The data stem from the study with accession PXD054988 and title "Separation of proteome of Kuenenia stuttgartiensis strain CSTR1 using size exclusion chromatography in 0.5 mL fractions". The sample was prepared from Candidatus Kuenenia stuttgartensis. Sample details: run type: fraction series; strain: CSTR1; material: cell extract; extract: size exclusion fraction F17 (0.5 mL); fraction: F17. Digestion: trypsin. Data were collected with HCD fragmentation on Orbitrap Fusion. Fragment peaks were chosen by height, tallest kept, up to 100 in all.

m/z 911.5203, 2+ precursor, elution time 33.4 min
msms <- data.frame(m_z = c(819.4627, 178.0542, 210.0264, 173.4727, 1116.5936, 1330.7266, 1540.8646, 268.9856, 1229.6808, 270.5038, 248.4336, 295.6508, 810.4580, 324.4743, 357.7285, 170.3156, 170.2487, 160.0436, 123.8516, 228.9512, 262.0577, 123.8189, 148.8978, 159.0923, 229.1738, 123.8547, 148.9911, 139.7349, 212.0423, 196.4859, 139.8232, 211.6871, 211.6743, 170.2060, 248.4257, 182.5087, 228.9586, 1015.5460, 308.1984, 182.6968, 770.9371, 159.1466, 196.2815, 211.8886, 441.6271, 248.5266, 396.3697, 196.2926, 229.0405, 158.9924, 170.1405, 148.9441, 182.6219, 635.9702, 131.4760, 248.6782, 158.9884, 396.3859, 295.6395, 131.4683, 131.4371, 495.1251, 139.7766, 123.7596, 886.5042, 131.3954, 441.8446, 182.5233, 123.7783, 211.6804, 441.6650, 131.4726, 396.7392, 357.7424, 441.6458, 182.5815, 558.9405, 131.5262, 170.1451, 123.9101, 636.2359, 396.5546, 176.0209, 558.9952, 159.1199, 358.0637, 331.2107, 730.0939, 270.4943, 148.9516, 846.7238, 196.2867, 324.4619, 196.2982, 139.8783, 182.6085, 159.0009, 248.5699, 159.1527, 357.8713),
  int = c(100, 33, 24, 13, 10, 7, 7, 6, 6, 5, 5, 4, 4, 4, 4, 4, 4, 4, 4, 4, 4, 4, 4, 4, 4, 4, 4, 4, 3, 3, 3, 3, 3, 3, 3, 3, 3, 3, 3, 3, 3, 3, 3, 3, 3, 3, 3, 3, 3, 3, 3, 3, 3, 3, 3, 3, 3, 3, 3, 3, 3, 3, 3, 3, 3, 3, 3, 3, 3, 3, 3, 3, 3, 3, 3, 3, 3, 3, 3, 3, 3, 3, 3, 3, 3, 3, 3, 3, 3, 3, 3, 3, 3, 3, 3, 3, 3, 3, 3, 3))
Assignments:
m/z 331.2107: y3
m/z 886.5042: y8
m/z 1015.5460: y9
m/z 1116.5936: y10
m/z 1229.6808: y11
m/z 1330.7266: y12
m/z 1540.8646: y14
m/z 770.9371: y14²⁺
m/z 819.4627: y15²⁺
m/z 810.4580: y15-H2O²⁺
m/z 308.1984: int(PPL)
First choice: LAPPLTITEEALLEGVR
Reliability: very high
Next best: none found
Monoisotopic mass: 1821.0248 Da | Mass error: +0.7 ppm | Bonds covered: 8 of 16 | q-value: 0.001 | Observed mass: 1821.026 Da | Order not shown by the fragments: L1-A2, P4-L5, E10-E14, G15-R17